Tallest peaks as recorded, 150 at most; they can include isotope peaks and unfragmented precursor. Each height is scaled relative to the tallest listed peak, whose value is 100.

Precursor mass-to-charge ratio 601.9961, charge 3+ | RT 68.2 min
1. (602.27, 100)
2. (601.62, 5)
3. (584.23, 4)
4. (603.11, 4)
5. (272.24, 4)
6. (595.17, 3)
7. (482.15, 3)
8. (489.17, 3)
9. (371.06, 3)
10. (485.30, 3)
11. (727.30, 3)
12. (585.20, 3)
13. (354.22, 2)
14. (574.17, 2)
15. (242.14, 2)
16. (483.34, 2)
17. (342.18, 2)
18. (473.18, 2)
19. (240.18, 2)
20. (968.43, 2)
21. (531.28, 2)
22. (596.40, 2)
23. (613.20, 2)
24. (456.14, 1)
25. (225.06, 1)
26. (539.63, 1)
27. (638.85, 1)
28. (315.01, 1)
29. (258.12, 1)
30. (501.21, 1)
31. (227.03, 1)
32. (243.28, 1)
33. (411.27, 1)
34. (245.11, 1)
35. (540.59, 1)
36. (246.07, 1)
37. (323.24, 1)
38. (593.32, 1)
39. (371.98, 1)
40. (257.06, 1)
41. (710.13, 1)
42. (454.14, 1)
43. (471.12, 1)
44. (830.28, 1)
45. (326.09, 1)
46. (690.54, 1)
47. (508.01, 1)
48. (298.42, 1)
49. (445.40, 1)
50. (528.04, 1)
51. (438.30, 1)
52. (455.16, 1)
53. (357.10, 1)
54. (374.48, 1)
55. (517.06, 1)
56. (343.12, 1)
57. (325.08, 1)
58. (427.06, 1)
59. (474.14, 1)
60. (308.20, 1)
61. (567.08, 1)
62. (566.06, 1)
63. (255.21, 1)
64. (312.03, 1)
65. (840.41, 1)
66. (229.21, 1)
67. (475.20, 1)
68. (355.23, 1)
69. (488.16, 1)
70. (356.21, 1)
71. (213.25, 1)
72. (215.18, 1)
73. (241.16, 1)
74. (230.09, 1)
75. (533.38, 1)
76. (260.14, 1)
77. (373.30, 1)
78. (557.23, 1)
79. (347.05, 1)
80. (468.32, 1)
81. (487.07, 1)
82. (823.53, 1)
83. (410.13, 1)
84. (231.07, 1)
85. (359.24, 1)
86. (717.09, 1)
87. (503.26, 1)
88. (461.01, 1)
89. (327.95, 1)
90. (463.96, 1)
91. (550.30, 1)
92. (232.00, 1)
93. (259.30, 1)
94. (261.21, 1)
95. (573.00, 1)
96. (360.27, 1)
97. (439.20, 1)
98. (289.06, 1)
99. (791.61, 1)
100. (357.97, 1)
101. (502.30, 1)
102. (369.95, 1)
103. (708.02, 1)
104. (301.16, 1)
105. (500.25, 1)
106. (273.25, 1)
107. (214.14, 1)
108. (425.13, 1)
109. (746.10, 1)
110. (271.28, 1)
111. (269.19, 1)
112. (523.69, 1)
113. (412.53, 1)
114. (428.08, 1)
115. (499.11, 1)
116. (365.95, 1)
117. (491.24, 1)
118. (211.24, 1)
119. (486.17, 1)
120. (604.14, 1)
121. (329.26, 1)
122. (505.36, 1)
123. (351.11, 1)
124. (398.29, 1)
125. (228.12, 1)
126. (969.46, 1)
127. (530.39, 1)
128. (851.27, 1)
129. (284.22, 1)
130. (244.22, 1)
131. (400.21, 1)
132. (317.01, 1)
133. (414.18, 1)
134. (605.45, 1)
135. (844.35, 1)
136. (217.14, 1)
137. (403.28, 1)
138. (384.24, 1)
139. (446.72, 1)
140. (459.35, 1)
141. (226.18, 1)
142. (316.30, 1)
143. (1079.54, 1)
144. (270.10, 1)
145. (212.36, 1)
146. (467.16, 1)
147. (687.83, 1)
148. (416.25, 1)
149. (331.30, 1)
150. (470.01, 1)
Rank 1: (-17.03)-QLEQLIQQLNQNVPR
Match confidence: 99%
Theoretical neutral mass: 1802.9639 Da; Mass error: +1.4 ppm; Backbone bonds with an ion: 11 of 14; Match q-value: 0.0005; Observed mass: 1802.966 Da
Assigned peaks: [(225.06, "b2"), (272.24, "y2"), (354.22, "b3"), (371.06, "y3"), (482.15, "b4"), (485.30, "y4"), (486.17, "y4 iso1"), (539.63, "b9++"), (595.17, "b5"), (605.45, "y10++"), (613.20, "y5"), (727.30, "y6"), (840.41, "y7"), (968.43, "y8"), (969.46, "y8 iso1")]

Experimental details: The analysed material came from Bacillus subtilis subsp. subtilis NCIB 3610 = ATCC 6051 = DSM 10. Experimental condition: strain: NCIB 3610; material: pellicle biofilm cells; time: 32 h. enzyme=trypsin. Precursor fragmentation: HCD. Expect fragment mass errors of up to 0.5 m/z.